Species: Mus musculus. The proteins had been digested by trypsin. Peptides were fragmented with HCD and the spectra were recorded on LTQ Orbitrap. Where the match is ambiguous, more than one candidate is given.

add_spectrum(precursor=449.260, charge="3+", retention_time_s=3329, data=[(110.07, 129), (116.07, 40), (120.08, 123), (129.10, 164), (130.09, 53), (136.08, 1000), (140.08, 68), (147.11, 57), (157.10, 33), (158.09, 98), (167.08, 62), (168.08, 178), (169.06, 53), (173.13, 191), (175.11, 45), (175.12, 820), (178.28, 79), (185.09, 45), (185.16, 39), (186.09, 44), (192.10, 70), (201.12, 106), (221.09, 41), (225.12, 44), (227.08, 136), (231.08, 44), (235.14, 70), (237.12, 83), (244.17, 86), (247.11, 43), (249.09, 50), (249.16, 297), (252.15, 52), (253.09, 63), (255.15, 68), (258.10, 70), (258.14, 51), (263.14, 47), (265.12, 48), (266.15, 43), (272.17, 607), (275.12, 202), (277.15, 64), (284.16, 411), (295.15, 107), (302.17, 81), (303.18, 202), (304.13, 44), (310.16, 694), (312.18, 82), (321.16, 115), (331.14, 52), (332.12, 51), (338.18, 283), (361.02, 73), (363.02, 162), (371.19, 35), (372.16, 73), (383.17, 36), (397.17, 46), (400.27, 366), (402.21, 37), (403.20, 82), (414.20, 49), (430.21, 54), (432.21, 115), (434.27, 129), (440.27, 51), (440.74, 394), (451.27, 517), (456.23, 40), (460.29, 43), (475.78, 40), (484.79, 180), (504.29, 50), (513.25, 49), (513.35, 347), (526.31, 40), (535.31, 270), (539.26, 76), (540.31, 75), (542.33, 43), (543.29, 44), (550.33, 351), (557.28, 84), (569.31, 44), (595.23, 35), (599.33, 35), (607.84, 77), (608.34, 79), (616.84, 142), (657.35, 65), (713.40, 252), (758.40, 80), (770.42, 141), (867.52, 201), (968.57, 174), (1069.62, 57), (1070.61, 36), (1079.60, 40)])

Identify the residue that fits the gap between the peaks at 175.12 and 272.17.
The interval measures 97.05 and matches proline (P), residue mass 97.05.

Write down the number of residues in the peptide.
Length: 9 residues.

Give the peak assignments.
immonium Y = 136.08; y1-NH3+ = 158.09; y1+ = 175.12; a2+ = 249.16; y2-NH3+ = 255.15; y2+ = 272.17; b2+ = 277.15; y3+ = 400.27; y5++ = 434.27; y6-H2O++ = 475.78; y6++ = 484.79; y4+ = 513.35; y7-H2O++ = 526.31; y7++ = 535.31; TTK(bio)-H2O internal = 539.26; TTK(bio) internal = 557.28; TK(bio)I internal = 569.31; y8-H2O++ = 607.84; y8-H2O++ iso1 = 608.34; y8++ = 616.84; y5+ = 867.52; y6+ = 968.57; y7+ = 1069.62

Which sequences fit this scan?
IYTTK(bio)IKPR
Confidence in the match: very likely

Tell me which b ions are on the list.
b2.

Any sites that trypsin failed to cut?
No.

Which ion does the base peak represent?
The peak at m/z 136.08 comes from immonium Y, that is, the immonium ion of tyrosine.

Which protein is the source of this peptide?
AHNAK nucleoprotein (Ahnak, E9Q616), residues 125 to 133.